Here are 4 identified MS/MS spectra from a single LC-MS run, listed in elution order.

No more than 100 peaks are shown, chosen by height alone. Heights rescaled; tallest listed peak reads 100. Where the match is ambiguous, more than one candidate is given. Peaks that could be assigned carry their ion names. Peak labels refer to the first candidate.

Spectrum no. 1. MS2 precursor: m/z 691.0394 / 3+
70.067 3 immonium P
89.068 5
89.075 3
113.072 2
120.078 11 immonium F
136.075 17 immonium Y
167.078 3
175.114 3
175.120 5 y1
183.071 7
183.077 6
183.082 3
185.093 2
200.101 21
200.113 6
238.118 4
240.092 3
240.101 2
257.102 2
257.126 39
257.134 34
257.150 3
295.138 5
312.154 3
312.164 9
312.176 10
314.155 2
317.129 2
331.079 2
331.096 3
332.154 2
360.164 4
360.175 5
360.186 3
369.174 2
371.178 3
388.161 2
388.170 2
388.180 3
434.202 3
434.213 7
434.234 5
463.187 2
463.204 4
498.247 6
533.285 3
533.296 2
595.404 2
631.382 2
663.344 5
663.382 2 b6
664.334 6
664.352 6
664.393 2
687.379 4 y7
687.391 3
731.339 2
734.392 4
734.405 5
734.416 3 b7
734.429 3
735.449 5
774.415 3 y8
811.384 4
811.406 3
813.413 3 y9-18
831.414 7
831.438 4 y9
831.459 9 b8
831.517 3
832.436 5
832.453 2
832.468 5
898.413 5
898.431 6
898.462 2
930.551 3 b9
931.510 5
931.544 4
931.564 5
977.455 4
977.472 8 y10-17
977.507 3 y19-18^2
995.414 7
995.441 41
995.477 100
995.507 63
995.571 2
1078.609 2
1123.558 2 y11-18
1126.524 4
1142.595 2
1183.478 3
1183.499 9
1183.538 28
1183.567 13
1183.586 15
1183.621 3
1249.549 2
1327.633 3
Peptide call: VVVVHEAPVFYGSGAEIAAR
Confidence: 0.90
Theoretical neutral mass: 2070.0898 Da; Share of listed intensity explained: 11%; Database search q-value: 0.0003; Neutral mass: 2070.096 Da; Residues whose order the peaks leave open: V1-E6, F10-Y11, G14-A19
Likely co-fragmented peptide: AQGMPSFMVGAMR, 2+, precursor 691.82. Ions: b3 257.126, y5 533.285, y6 664.334, y8 898.431, y9 995.477, y10 1126.524, y11 1183.538

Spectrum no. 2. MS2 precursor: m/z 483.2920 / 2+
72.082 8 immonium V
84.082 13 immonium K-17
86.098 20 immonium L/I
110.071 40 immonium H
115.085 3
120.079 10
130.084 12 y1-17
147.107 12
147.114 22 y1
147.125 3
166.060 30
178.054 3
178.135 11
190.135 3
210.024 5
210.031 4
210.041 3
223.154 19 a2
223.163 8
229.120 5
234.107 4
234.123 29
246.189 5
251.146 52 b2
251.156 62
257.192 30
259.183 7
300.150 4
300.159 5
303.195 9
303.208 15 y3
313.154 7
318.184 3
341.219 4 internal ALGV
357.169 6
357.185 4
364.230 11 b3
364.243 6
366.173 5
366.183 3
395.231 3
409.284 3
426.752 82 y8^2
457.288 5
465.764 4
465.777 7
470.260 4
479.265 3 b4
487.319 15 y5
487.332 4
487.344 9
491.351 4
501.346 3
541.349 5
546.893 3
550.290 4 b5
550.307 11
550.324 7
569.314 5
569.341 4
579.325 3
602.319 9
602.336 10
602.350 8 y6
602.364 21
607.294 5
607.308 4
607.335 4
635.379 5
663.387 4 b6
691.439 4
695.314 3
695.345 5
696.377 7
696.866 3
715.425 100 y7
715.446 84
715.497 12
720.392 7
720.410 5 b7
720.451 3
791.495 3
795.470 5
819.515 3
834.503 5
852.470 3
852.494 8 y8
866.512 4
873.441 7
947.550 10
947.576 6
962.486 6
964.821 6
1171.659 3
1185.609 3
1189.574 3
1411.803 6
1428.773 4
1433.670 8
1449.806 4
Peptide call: LHLDALGVK
Confidence: 0.99
Theoretical neutral mass: 964.5706 Da; Share of listed intensity explained: 41%; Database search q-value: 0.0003; Protein's organism: Streptomyces globisporus; Neutral mass: 964.569 Da; Residues whose order the peaks leave open: none

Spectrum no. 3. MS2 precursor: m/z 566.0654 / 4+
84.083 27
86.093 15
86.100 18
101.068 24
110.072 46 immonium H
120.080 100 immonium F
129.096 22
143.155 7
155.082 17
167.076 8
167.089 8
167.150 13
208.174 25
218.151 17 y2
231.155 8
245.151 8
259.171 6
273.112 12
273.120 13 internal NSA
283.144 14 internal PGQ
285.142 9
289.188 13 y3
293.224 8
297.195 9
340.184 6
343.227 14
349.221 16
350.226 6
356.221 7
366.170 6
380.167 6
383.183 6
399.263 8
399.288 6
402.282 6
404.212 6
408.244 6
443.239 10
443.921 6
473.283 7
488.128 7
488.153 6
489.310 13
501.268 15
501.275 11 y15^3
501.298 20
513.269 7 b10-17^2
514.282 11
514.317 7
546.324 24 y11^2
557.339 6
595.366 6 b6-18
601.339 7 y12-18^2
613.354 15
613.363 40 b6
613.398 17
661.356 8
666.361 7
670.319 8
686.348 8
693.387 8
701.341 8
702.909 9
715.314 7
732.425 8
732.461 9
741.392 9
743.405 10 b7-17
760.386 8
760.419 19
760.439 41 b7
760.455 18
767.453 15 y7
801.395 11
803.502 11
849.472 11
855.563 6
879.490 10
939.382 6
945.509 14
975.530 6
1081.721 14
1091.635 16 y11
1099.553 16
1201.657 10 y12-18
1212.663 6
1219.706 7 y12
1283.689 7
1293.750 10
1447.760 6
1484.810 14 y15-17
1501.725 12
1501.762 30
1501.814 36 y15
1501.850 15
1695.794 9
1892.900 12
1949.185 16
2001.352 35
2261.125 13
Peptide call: KINSAVFPGQQGGPLEHVIAAK
Confidence: 0.90
Theoretical neutral mass: 2260.2328 Da; Share of listed intensity explained: 33%; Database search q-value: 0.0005; Protein's organism: Streptomyces globisporus; Neutral mass: 2260.232 Da; Residues whose order the peaks leave open: K1-V6, P8-Q10, G12-L15, E16-I19, A21-K22

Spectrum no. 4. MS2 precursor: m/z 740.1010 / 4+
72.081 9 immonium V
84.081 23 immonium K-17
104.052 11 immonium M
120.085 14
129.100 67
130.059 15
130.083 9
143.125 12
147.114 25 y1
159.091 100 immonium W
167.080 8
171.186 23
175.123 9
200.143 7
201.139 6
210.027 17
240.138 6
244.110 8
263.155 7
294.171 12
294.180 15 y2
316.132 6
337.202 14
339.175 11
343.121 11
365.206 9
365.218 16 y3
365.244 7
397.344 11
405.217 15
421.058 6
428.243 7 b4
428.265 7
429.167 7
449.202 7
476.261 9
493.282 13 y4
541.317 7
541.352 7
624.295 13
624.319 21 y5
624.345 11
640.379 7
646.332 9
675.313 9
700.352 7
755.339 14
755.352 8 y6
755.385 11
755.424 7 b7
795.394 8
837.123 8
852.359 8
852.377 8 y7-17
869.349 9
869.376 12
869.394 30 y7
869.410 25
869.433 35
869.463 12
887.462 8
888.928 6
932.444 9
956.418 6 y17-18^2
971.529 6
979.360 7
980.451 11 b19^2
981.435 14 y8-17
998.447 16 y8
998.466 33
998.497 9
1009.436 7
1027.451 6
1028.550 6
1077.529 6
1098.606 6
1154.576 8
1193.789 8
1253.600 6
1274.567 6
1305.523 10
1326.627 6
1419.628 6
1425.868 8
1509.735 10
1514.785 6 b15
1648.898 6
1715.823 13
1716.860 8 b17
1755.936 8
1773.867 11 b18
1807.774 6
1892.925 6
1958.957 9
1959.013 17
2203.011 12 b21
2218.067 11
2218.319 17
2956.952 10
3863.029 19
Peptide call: AVKELVDDGTAKTDASDGWENMMQAFK
Confidence: 0.99
Theoretical neutral mass: 2956.3583 Da; Share of listed intensity explained: 31%; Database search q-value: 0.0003; Protein's organism: Streptomyces globisporus; Neutral mass: 2956.375 Da; Residues whose order the peaks leave open: A1-E4, L5-D7, D8-A15, S16-D17

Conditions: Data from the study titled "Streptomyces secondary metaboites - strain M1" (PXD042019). The sample is from Streptomyces globisporus. Sample conditions: strain: M1 (rhizosphere isolate); material: mycelium (intracellular proteins); time: 3 days; extract: tryptic/Lys-C peptides of TCA-precipitated protein. Proteins were cut into peptides with trypsin. The mass spectrometer was TripleTOF 5600.